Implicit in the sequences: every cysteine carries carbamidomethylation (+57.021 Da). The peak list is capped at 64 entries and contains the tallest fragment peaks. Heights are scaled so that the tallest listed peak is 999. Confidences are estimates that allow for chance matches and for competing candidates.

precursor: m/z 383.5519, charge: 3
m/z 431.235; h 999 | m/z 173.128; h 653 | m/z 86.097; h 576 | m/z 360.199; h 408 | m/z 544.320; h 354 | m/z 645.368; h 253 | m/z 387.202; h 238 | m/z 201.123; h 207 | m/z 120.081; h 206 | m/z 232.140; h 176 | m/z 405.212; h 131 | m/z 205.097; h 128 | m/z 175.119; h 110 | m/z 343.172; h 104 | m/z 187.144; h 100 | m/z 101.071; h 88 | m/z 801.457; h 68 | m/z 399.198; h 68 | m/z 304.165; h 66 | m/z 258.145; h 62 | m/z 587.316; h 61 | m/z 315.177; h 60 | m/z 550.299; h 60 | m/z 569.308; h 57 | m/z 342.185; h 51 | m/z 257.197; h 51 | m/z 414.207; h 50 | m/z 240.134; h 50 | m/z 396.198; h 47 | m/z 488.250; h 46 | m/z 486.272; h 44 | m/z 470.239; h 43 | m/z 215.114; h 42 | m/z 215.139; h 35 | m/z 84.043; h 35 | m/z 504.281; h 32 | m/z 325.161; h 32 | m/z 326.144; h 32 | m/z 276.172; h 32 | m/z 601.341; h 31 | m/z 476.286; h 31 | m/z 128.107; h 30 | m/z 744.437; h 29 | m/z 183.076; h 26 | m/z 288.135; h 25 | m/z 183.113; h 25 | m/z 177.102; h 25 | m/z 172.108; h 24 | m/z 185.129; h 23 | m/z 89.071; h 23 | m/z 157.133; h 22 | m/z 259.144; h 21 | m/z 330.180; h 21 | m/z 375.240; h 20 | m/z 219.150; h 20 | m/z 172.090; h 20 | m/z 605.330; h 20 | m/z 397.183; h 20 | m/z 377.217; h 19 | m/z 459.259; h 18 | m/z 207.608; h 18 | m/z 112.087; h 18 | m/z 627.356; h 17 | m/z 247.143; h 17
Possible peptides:
* TVFGVTLAQGR (prob. 0.99)
Mods: none
Mass error: -0.9 ppm
Cleavages seen: 9 of 10
Protein match: MGS-like domain-containing protein (SMACR_05730, A0A8S8ZBR0)
Species: Sordaria macrospora
Neutral mass: 1147.634 Da
Fragment annotation:
m/z 431.235; h 999; annotation y4 | m/z 173.128; h 653; annotation a2 | m/z 86.097; h 576; annotation immonium L/I | m/z 360.199; h 408; annotation y3 | m/z 544.320; h 354; annotation y5 | m/z 645.368; h 253; annotation y6 | m/z 387.202; h 238; annotation b4-H2O | m/z 201.123; h 207; annotation b2 | m/z 120.081; h 206; annotation immonium F | m/z 232.140; h 176; annotation y2 | m/z 405.212; h 131; annotation b4 | m/z 205.097; h 128; annotation internal FG | m/z 175.119; h 110; annotation y1 | m/z 343.172; h 104; annotation y3-NH3 | m/z 187.144; h 100; annotation internal TL-CO | m/z 101.071; h 88; annotation immonium Q | m/z 801.457; h 68; annotation y8 | m/z 399.198; h 68; annotation unassigned | m/z 304.165; h 66; annotation internal VFG | m/z 258.145; h 62; annotation internal GVT | m/z 587.316; h 61; annotation b6-H2O | m/z 315.177; h 60; annotation unassigned | m/z 550.299; h 60; annotation unassigned | m/z 569.308; h 57; annotation unassigned | m/z 342.185; h 51; annotation unassigned | m/z 257.197; h 51; annotation unassigned | m/z 414.207; h 50; annotation y4-NH3 | m/z 240.134; h 50; annotation internal GVT-H2O | m/z 396.198; h 47; annotation unassigned | m/z 488.250; h 46; annotation unassigned | m/z 486.272; h 44; annotation b5-H2O | m/z 470.239; h 43; annotation unassigned | m/z 215.114; h 42; annotation y2-NH3 | m/z 215.139; h 35; annotation internal TL | m/z 84.043; h 35; annotation immonium Q-NH3 | m/z 504.281; h 32; annotation b5 | m/z 325.161; h 32; annotation unassigned | m/z 326.144; h 32; annotation unassigned | m/z 276.172; h 32; annotation unassigned | m/z 601.341; h 31; annotation unassigned | m/z 476.286; h 31; annotation a5 | m/z 128.107; h 30; annotation unassigned | m/z 744.437; h 29; annotation y7 | m/z 183.076; h 26; annotation unassigned | m/z 288.135; h 25; annotation unassigned | m/z 183.113; h 25; annotation b2-H2O | m/z 177.102; h 25; annotation internal FG-CO | m/z 172.108; h 24; annotation unassigned | m/z 185.129; h 23; annotation internal LA | m/z 89.071; h 23; annotation unassigned | m/z 157.133; h 22; annotation internal LA-CO | m/z 259.144; h 21; annotation unassigned | m/z 330.180; h 21; annotation b3-H2O | m/z 375.240; h 20; annotation unassigned | m/z 219.150; h 20; annotation internal VF-CO | m/z 172.090; h 20; annotation y3-NH3++ | m/z 605.330; h 20; annotation b6 | m/z 397.183; h 20; annotation unassigned | m/z 377.217; h 19; annotation a4 | m/z 459.259; h 18; annotation unassigned | m/z 207.608; h 18; annotation y4-NH3++ | m/z 112.087; h 18; annotation immonium R-NH3 | m/z 627.356; h 17; annotation y6-H2O | m/z 247.143; h 17; annotation internal VF

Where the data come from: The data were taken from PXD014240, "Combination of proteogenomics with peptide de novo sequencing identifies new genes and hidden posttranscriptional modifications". Derived from Sordaria macrospora. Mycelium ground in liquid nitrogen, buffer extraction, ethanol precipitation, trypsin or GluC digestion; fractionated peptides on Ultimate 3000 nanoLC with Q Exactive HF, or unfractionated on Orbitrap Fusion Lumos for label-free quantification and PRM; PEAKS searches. Sample conditions: strain: R19027 (wild type); genotype: wild type; genome: PRJNA391581; material: mycelium; time: 7 days; medium: BMM liquid medium; method: trypsin digestion, pH 8. Protease used: trypsin.